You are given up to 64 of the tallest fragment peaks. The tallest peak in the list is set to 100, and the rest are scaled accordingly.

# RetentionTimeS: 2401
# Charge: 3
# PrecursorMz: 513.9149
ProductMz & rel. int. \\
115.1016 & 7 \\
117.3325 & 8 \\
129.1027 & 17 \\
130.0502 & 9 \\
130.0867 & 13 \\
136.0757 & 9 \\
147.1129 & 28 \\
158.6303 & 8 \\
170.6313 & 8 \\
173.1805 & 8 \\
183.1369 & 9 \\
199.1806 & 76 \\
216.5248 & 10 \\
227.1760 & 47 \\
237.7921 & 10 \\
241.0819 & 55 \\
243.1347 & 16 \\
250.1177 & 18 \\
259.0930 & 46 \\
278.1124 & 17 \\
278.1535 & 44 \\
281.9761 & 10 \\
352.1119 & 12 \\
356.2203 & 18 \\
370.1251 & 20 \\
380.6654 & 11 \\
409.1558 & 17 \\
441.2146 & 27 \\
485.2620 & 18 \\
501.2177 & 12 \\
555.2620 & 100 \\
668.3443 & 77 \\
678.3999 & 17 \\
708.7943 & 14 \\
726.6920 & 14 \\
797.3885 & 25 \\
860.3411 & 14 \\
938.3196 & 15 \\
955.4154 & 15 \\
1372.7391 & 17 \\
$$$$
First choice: IIEEEEEINYMK (99%)
Modified residues: none
Molecular formula: C67H106N14O25S
Organism: Homo sapiens
Residues the ladder does not order: none
Assignments:
ion	m/z
y1	147.11
y2	278.15
y3	441.21
y4	555.26
y5	668.34
y6	797.39
b2	227.18
b3	356.22
b4	485.26
y1-H2O	129.10
y1-NH3	130.09
a2	199.18
EE-H2O internal	241.08
IE internal	243.13
NY-CO internal	250.12
EE internal	259.09
NY internal	278.11
NYM internal	409.16
IEEE internal	501.22
imm. Y	136.08

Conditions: The sample analysed here came from Homo sapiens. Digested with trypsin. Peptide fragmentation: HCD.